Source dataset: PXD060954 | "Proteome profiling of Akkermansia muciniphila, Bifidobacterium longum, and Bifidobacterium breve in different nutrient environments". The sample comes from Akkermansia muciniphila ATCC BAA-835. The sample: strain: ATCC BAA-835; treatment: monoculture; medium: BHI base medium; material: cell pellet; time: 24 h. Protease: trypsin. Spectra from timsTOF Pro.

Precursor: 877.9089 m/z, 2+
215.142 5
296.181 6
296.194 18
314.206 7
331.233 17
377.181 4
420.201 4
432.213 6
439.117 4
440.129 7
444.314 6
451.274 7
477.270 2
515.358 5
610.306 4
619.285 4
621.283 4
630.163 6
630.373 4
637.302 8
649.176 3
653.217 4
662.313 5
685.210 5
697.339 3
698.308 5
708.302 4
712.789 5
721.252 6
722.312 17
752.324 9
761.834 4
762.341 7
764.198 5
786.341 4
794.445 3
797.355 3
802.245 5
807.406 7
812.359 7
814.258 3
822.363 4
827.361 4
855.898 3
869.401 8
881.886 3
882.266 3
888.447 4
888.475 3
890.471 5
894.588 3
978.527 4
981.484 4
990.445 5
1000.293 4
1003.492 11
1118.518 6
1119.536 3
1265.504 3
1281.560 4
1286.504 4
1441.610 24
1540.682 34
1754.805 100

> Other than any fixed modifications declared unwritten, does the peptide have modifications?
Yes, list carbamidomethylation on C5.

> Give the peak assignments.
b2 at 215.14, b3-H2O at 296.19, b3 at 314.21, y3 at 331.23, y4 at 444.31, b4 at 477.27, y5 at 515.36, b5-H2O at 619.29, y6 at 630.37, b5 at 637.30, y12-NH3++ at 712.79, b6 at 752.32, y13-H2O++ at 761.83, y13-NH3++ at 762.34, y14-H2O++ at 812.36, precursor-NH3++ at 869.40, y8 at 888.48, y9 at 1003.49, y10 at 1118.52, y12 at 1441.61, y13 at 1540.68, precursor at 1754.81

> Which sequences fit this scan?
* ITVYC[+57.0215]DDEEDALALK (near certain, 99%)